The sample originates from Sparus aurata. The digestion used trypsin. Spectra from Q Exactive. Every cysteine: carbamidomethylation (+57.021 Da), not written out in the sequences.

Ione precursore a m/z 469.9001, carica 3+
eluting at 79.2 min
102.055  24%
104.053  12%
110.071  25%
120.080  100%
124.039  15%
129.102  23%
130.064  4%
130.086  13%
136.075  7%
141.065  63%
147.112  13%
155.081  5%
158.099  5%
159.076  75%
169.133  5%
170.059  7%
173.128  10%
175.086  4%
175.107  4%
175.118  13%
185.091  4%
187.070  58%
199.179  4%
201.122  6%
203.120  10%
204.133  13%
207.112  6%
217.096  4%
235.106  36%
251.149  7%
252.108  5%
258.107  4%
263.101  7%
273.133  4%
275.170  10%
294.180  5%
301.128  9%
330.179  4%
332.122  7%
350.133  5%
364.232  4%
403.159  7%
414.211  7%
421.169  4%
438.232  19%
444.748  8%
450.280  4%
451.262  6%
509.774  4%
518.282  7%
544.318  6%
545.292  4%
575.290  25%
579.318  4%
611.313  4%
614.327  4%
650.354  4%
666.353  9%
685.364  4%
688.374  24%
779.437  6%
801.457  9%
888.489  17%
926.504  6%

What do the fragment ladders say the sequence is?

The precursor, m/z 469.9001 with charge state 3+, has neutral mass 1406.678 Da.

y-ion series, C-terminus onward, starting at 19.018 (water plus a proton):
y1 147.112: +128.094 = K
y2 204.133: +57.021 = G
y3 275.170: +71.037 = A
y4 438.232: +163.062 = Y
y5 575.290: +137.058 = H
y6 688.374: +113.084 = L/I
y7 801.457: +113.083 = L/I
y8 888.489: +87.032 = S
Taking the last y ion from MH+ leaves 519.20 = residues not identified by this step

b ions read from the N-terminal end; the starting point is a proton (1.007):
b(n) 187.070: +186.063 = perhaps W, or A + D, or E + G (order unknown)
b(n) 258.107: +71.037 = A

Across the two ladders, b 258.107 to the complement of y 888.489: 262.10 = perhaps D + F, or M + M (order unknown)

What the steps support is {186.063}A{262.10}SLLHYAGK; they leave the rest open. L is written for L/I.

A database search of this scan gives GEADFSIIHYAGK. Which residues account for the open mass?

GE weighs 186.064, for the gap of 186.063.
DF weighs 262.095, for the gap of 262.10.
Whole peptide: calculated 1406.683 Da, measured 1406.678.

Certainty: 99%
Peak assignments:
y1 147.112
y2 204.133
y3 275.170
y4 438.232
y5 575.290
y6 688.374
y7 801.457
y8 888.489
y8 2+ 444.748
y9 2+ 518.282
y11 2+ 611.313
b2 187.070
b3 258.107
y1-H2O 129.102
y1-NH3 130.086
y9-NH3 2+ 509.774
a2 159.076
SI-CO internal 173.128
SI internal 201.122
FS-CO internal 207.112
FS-H2O internal 217.096
FS internal 235.106
IH internal 251.149
DF internal 263.101
HY-CO internal 273.133
HY internal 301.128
DFS-H2O internal 332.122
DFS internal 350.133
IIH internal 364.232
IHY internal 414.211
ADFS internal 421.169
SIIH internal 451.262
imm. E 102.055
imm. H 110.071
imm. F 120.080
imm. Y 136.075
Probable second peptide in the scan: MVNHFISEFKR (3+, m/z 469.91): y1 175.118, y3 450.280, y4 579.318, y5 666.353, y6 779.437, y7 926.504